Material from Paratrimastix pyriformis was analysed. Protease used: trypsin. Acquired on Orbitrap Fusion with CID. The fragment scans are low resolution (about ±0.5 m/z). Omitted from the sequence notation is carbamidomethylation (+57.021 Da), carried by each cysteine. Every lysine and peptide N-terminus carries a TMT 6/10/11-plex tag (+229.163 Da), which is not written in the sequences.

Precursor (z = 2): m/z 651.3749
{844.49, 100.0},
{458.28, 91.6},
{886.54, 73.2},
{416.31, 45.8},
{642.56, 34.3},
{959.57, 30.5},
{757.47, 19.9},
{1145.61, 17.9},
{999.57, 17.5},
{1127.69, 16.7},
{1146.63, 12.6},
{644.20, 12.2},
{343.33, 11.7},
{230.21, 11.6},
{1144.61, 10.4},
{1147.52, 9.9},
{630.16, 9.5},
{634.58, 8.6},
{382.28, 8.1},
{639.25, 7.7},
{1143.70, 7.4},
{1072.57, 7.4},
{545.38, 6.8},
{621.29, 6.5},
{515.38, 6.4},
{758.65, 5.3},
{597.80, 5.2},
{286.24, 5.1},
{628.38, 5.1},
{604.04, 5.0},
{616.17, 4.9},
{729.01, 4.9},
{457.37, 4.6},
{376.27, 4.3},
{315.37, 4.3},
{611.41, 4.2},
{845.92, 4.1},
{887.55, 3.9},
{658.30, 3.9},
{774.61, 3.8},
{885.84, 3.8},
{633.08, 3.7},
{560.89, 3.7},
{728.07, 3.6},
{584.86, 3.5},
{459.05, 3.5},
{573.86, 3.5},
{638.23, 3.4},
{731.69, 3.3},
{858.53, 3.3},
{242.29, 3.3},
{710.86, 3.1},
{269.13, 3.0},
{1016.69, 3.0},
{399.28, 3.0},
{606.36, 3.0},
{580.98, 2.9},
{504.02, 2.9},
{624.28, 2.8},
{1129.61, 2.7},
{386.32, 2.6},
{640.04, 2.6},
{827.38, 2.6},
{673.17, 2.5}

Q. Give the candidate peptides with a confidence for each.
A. LDWLELQR
Confidence in the match: 99%
Other possibilities: n/a

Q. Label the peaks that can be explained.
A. y2-NH3 = 286.24; a1 = 315.37; b1 = 343.33; y3-NH3 = 399.28; y3 = 416.31; b2 = 458.28; y4 = 545.38; parent-H2O^2 = 642.56; b4 = 757.47; b4 M+1 = 758.65; y6 = 844.49; a5 = 858.53; b5 = 886.54; b5 M+1 = 887.55; y7 = 959.57; b6 = 999.57; b7 = 1127.69

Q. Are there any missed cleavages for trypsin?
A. None present.

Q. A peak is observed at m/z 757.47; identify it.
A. m/z 757.47 represents b4, namely the first 4 residues (LDWL), charge 1+.

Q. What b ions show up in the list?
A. b1, b2, b4, b5, b6 and b7.